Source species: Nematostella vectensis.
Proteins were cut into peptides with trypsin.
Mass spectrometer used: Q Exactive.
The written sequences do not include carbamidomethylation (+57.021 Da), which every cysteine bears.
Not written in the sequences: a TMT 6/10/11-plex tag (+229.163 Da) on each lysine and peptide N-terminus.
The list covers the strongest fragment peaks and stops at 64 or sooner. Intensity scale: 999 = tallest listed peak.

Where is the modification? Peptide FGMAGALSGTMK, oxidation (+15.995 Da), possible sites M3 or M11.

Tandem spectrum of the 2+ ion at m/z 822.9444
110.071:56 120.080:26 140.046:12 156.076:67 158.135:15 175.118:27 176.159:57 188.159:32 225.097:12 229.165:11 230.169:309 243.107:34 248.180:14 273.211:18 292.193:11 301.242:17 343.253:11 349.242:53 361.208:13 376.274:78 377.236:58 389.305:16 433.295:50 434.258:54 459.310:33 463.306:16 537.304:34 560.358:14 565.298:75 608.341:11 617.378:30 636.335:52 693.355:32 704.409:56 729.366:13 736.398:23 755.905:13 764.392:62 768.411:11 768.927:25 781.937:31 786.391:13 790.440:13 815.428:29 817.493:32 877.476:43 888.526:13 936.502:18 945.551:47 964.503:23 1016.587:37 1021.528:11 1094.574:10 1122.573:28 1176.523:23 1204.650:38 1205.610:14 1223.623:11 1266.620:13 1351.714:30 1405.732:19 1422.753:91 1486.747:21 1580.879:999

FGMAGALSGTM(ox)K, with M11 as the site. b3 at 565.298, b4 at 636.335 and b6 at 764.392: consistent with M11, not with M3.

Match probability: 99%
Marked peaks:
120.080 → immonium F
230.169 → whole tag
349.242 → a1
376.274 → y1
377.236 → b1
434.258 → b2
459.310 → y2-64
537.304 → a3
560.358 → y3-64
565.298 → b3
608.341 → a4
617.378 → y4-64
636.335 → b4
693.355 → b5
704.409 → y5-64
736.398 → a6
764.392 → b6
768.411 → y5
817.493 → y6-64
877.476 → b7
888.526 → y7-64
945.551 → y8-64
964.503 → b8
1016.587 → y9-64
1021.528 → b9
1094.574 → a10
1122.573 → b10
1204.650 → y11-64
1205.610 → b11-64